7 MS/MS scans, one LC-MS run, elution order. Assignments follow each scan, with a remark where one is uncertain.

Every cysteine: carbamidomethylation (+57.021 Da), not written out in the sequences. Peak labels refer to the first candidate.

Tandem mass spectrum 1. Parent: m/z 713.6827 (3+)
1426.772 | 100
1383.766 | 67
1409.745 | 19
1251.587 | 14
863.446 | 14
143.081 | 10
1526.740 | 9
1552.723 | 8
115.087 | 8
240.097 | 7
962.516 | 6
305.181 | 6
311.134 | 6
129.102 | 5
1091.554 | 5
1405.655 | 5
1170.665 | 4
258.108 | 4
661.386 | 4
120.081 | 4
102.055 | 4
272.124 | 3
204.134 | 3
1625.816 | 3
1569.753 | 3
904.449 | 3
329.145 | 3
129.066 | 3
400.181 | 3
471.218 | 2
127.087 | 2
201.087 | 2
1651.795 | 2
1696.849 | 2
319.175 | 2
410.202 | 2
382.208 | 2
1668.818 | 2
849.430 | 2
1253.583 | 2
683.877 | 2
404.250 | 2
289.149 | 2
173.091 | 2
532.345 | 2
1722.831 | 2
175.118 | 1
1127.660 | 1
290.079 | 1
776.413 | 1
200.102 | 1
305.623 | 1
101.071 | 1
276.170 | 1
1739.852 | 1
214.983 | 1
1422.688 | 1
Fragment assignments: 204.134 y2, 305.181 y3, 404.250 y4, 532.345 y5, 661.386 y6, 776.413 y7, 863.446 y8, 962.516 y9, 1091.554 y10, 1251.587 y11, 1422.688 y12, 1569.753 y13, 1668.818 y14, 1739.852 y15, 143.081 b2, 272.124 b3, 400.181 b4, 471.218 b5, 129.102 y1-H2O, 1405.655 y12-NH3, 1552.723 y13-NH3, 1651.795 y14-NH3, 1722.831 y15-NH3, 115.087 a2, 311.134 internal AEQ-H2O, 329.145 internal AEQ, 101.071 imm(Q), 102.055 imm(E), 120.081 imm(F)
Match: AAEQAVFK(carb)CEVSDEKVTGK
Confidence: 0.90
Mods: carbamylation on K8 | Molecular formula: C90H147N25O33S

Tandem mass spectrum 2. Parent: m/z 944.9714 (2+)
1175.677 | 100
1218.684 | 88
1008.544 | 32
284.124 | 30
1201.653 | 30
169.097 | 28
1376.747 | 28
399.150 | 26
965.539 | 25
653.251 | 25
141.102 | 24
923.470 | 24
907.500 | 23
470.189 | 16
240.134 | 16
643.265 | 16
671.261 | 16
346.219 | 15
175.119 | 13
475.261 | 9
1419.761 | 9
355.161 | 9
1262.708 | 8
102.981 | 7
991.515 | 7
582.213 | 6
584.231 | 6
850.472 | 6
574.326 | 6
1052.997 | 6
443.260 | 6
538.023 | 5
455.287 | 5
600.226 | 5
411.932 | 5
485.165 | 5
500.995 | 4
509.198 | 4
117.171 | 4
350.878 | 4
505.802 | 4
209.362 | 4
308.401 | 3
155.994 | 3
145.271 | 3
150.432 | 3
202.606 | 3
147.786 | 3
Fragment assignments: 175.119 y1, 346.219 y2, 475.261 y3, 574.326 y4, 850.472 y6, 907.500 y7, 1008.544 y8, 1218.684 y10, 1419.761 y13, 169.097 b2, 240.134 b3, 355.161 b4, 470.189 b5, 584.231 b7, 671.261 b8, 991.515 y8-NH3, 1201.653 y10-NH3, 509.198 b6-H2O, 653.251 b8-H2O, 141.102 a2, 643.265 a8, 284.124 internal PAD, 399.150 internal PADD
Match: APADDGGSPITGYLVEK(carb)R
Confidence: 0.90
Mods: carbamylation on K17 | Molecular formula: C81H129N23O29

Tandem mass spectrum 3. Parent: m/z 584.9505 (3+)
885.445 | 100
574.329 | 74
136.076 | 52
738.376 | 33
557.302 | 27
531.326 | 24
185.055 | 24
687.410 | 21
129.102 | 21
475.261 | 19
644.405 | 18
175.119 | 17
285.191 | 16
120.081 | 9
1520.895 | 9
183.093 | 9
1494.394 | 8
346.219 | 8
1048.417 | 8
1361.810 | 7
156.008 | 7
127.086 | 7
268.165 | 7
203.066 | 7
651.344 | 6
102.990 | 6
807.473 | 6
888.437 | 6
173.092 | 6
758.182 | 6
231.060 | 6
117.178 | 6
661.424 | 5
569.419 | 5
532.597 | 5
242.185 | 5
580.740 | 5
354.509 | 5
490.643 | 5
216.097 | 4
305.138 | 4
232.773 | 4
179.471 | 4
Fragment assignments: 175.119 y1, 346.219 y2, 475.261 y3, 574.329 y4, 687.410 y5, 231.060 b2, 557.302 y4-NH3, 1048.417 b10-H2O, 203.066 a2, 216.097 internal GGT, 136.076 imm(Y)
Match: DDGGTEITNYIVEK(carb)R
Confidence: 0.40

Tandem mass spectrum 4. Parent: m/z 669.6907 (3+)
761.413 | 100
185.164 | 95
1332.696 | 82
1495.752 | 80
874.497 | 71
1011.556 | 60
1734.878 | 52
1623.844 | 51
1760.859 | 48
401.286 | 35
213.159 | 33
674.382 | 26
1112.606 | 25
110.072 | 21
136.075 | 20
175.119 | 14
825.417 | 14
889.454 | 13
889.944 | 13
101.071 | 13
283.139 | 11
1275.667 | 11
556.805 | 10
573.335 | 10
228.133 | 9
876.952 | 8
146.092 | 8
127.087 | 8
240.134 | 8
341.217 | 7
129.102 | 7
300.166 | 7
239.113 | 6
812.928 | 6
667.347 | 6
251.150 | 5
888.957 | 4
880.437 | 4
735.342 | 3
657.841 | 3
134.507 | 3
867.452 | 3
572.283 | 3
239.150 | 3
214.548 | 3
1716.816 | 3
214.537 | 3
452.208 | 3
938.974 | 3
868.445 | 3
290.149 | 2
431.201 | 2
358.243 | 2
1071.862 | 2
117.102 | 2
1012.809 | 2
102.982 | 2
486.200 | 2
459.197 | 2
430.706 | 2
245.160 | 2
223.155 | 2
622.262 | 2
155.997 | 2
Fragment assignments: 175.119 y1, 401.286 y3, 573.335 y5, 761.413 y7, 874.497 y8, 1011.556 y9, 1112.606 y10, 556.805 y10^2, 1275.667 y11, 1495.752 y13, 213.159 b2, 341.217 b3, 674.382 b5, 1332.696 b11, 657.841 b11-H2O^2, 185.164 a2, 223.155 internal HL-CO, 228.133 internal VQ, 239.113 internal TH, 251.150 internal HL, 459.197 internal GYTH, 101.071 imm(Q), 110.072 imm(H), 136.075 imm(Y)
Match: IVQK(ac)YGYTHLSTGDLLR isolated at M+1
Confidence: 0.98
Mods: acetylation on K4 | Molecular formula: C91H144N24O27

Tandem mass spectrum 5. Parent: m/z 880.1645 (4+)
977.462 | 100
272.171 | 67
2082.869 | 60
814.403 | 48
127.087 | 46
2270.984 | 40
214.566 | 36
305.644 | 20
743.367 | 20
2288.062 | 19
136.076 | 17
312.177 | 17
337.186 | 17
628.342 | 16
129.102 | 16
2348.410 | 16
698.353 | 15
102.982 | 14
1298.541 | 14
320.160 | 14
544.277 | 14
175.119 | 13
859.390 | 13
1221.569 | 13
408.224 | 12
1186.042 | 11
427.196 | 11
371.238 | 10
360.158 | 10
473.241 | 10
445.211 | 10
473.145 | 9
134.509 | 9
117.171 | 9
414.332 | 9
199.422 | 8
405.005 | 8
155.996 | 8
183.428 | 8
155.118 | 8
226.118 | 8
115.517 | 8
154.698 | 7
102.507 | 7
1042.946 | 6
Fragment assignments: 175.119 y1, 272.171 y2, 371.238 y3, 628.342 y5, 743.367 y6, 814.403 y7, 977.462 y8, 1298.541 b12, 2270.984 b22, 2082.869 b20-H2O, 136.076 imm(Y)
Match: DNGDGTHTVHYTPATDGPYTVAVK(ac)YADQEVPR isolated at M+1
Confidence: 0.90
Mods: acetylation on K24 | Molecular formula: C153H226N42O54

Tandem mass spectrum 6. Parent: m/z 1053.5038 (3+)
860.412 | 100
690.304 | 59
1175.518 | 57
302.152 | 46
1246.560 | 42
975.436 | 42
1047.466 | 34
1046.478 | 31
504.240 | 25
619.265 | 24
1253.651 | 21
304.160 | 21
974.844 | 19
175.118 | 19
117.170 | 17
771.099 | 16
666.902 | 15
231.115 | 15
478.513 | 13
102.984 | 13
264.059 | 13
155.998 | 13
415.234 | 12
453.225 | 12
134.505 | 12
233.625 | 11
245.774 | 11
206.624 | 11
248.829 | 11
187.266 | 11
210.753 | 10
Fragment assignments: 175.118 y1, 304.160 y2, 504.240 y4, 619.265 y5, 690.304 y6, 860.412 y8, 975.436 y9, 1046.478 y10, 1175.518 y11, 1246.560 y12, 231.115 b2, 302.152 b3, 415.234 b4
Match: MVALMQEK(ac)NDLQLQVQAEADGLADAEER isolated at M+1
Confidence: 0.40
Lower-ranked matches: MVALMQEK(ac)N(deam)DLQLQVQAEADGLADAEER 0.25; MVALMQEK(ac)NDLQLQ(deam)VQAEADGLADAEER 0.05; MVALMQEK(ac)NDLQ(deam)LQVQAEADGLADAEER 0.05
A deamidated peptide is hard to tell from a heavier isotope of the unmodified one.

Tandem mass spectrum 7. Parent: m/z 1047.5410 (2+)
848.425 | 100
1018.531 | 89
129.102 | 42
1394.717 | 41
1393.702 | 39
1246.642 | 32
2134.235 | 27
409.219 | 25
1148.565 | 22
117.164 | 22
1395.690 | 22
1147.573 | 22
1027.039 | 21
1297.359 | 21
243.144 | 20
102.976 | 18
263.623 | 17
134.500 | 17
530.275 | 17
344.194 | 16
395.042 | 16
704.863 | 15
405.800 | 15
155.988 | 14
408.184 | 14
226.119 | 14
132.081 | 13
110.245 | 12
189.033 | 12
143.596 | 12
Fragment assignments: 409.219 y3, 848.425 y7, 1018.531 y9, 1147.573 y10, 1246.642 y11, 1393.702 y12, 243.144 b2, 344.194 b3, 530.275 b4, 226.119 b2-NH3, 1394.717 y12+i
Match: NKTWK(ac)FVEGLPINDFSR isolated at M+1
Confidence: 0.99
Mods: acetylation on K5 | Molecular formula: C97H145N25O27

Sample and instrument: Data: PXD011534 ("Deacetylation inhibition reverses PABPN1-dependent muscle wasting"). The sample was obtained from Mus musculus. The study asks how reduced PABPN1 levels cause muscle wasting by comparing proteome and acetylome of mouse muscles expressing shRNA against PABPN1 with control muscles. Acetylated peptides were enriched with anti-acetyl-lysine beads and analysed alongside total proteomes. Muscle protein reduced (DTT), alkylated (IAA), trypsin-digested; acetyl-lysine peptides enriched with PTMScan immunoaffinity beads, C18 cleanup; one-hour gradient on Q Exactive HF, technical duplicates. Experimental condition: genotype: PABPN1 knockdown (shRNA); extract: acetyl-lysine peptide enrichment. Protease used: trypsin.